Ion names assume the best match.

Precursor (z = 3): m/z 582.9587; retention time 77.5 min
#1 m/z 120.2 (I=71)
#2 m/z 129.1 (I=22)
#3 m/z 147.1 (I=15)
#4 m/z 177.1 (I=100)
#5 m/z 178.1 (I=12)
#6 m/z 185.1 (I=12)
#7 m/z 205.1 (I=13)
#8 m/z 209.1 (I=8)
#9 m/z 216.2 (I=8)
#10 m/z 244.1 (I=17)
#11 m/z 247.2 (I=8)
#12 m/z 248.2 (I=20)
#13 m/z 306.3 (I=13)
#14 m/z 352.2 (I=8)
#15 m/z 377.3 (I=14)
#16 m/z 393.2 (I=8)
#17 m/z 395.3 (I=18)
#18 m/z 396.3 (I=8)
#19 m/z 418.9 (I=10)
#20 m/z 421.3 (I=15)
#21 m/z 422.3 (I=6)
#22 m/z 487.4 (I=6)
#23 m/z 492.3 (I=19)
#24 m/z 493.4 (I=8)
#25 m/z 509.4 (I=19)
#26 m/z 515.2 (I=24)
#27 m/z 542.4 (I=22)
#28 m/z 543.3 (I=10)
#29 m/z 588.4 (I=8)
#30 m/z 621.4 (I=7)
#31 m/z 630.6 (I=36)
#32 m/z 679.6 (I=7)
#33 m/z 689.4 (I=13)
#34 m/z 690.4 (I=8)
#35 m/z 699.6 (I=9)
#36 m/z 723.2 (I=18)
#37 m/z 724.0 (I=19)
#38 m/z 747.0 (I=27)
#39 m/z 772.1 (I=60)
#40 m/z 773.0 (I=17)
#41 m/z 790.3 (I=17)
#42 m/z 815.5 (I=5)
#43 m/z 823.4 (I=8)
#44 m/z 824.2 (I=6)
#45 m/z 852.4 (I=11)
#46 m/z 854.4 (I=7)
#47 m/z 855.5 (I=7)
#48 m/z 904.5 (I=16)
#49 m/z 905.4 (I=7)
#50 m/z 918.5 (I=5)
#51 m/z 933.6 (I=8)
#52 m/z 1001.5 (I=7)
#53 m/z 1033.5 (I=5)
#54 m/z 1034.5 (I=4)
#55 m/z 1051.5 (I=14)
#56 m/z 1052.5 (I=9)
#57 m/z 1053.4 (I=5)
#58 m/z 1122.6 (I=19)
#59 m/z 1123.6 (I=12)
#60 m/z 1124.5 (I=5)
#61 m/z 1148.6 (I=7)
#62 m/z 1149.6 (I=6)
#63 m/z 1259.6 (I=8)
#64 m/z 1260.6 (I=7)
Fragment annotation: {"147.1": "y1+", "248.2": "y2+", "395.3": "y3+", "542.4": "y4+", "689.4": "y5+", "790.3": "y6+", "904.5": "y7+", "1051.5": "y8+", "1122.6": "y9+", "1259.6": "y10+", "630.6": "y10++", "723.2": "y12++", "772.1": "y13++", "515.2": "y13+++", "205.1": "b2+", "129.1": "y1-H2O+", "377.3": "y3-H2O+", "1033.5": "y8-H2O+", "621.4": "y10-H2O++", "177.1": "a2+", "120.2": "immonium F", "543.3": "y4+ isotope", "905.4": "y7+ isotope", "1052.5": "y8+ isotope", "1123.6": "y9+ isotope", "1260.6": "y10+ isotope"}
Candidates: {"GFPSVHAFNTFFFTK": 0.99}
Mods: none
Formula: C87H115N19O20
Calculated monoisotopic mass: 1745.8566 Da
Error: -1.3 ppm
Intensity explained: 61%
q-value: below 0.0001
Stretches of unproven order: G1-F2, S4-V5

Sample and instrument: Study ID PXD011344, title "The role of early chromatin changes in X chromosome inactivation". Species of origin: Mus musculus. The study examines the order of chromatin and transcription changes during X chromosome loss of activity, induced by doxycycline-driven Xist expression in female mouse embryonic stem cells. To find HDAC3 interaction partners, anti-FLAG immunoprecipitations from endogenously 3xFLAG-tagged HDAC3 cells were compared with untagged parental cells by label-free mass spectrometry, in five replicates each. Conditions of this sample: strain: TX1072 female embryonic stem cell line or derived clone; material: embryonic stem cell nuclear extract; extract: anti-FLAG immunoprecipitation, on-bead digest. Digestion: trypsin. Setup: Orbitrap Fusion, HCD. Fragment tolerance: 0.5 m/z.